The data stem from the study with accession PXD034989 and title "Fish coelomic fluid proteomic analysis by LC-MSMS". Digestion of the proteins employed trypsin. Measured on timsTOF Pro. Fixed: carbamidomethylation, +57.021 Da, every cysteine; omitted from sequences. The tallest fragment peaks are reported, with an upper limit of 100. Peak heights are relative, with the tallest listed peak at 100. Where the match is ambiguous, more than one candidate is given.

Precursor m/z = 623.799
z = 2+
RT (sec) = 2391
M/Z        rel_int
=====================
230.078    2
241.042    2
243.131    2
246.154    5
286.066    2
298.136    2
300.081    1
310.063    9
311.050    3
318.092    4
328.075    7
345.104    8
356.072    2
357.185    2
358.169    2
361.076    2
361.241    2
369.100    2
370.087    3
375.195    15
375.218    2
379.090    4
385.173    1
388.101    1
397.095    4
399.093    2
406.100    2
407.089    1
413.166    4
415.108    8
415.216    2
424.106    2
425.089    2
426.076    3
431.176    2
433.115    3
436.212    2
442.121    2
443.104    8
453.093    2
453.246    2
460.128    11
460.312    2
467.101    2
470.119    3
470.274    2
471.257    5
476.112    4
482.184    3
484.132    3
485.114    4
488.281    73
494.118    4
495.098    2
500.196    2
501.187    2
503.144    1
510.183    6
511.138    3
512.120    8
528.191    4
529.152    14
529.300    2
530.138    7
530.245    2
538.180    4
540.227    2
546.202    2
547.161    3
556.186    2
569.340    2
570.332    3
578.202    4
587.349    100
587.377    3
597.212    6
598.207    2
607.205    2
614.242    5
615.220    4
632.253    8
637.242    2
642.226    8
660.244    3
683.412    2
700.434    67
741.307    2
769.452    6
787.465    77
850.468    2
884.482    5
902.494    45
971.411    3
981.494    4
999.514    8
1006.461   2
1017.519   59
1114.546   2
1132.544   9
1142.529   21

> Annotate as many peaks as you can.
* 246.154 = y2 +AR
* 375.195 = y3 +E
* 488.281 = y4 +L
* 587.349 = y5 +V
* 700.434 = y6 +L
* 787.465 = y7 +S
* 902.494 = y8 +D
* 1017.519 = y9 +D
* 1132.544 = y10 +D
* 230.078 = b2 +ND
* 345.104 = b3 +D
* 460.128 = b4 +D
* 547.161 = b5 +S
* 660.244 = b6 +L
* 357.185 = y3-H2O
* 358.169 = y3-NH3
* 470.274 = y4-H2O
* 471.257 = y4-NH3
* 569.340 = y5-H2O
* 683.412 = y6-NH3
* 769.452 = y7-H2O
* 884.482 = y8-H2O
* 999.514 = y9-H2O
* 328.075 = b3-NH3
* 442.121 = b4-H2O
* 443.104 = b4-NH3
* 529.152 = b5-H2O
* 530.138 = b5-NH3
* 741.307 = b7-H2O
* 632.253 = a6
* 243.131 = internal LE
* 300.081 = internal DDS-H2O
* 318.092 = internal DDS
* 415.216 = internal DSLV
* 431.176 = internal DDSL

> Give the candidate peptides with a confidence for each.
  NDDDSLVLEAR, 99%

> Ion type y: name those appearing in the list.
y2, y3, y4, y5, y6, y7, y8, y9 and y10.

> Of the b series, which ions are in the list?
b2, b3, b4, b5 and b6.

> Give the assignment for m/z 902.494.
It is y8 at m/z 902.494: the last 8 residues (DSLVLEAR), charge 1+.